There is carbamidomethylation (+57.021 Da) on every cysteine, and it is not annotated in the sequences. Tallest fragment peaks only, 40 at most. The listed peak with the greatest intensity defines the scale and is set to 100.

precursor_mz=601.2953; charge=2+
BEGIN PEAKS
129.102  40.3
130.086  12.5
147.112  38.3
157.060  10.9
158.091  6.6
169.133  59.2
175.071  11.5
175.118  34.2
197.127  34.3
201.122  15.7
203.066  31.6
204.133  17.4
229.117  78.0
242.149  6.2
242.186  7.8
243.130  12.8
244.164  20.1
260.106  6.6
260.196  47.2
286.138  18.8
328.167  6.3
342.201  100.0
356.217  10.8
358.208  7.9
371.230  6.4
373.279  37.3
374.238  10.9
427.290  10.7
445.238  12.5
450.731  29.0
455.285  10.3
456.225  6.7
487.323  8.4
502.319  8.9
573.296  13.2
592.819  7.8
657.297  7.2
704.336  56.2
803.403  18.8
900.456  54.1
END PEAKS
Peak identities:
y1 +K 147.11
y2 +P 244.16
y3 +N 358.21
y4 +S 445.24
y5 +Q 573.30
y6 +M 704.34
y7 +V 803.40
y8 +P 900.46
y8^2 450.73
b2 +SD 203.07
y1-H2O 129.10
y1-NH3 130.09
a2 175.07
PVM internal 328.17
PVMQ internal 456.23
PVMQSN internal 657.30
Ranking:
1. SDVPVMQSNPK, probability 0.99
Modifications: none
Taxon: Mus musculus
Residues the ladder does not order: S1-D2

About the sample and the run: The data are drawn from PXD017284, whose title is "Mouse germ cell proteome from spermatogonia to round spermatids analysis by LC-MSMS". The sample analysed here came from Mus musculus. Recorded for this sample: material: male germ cells; fraction: fraction 1. The proteins had been digested by trypsin. Instrument and fragmentation method: Q Exactive HF, HCD.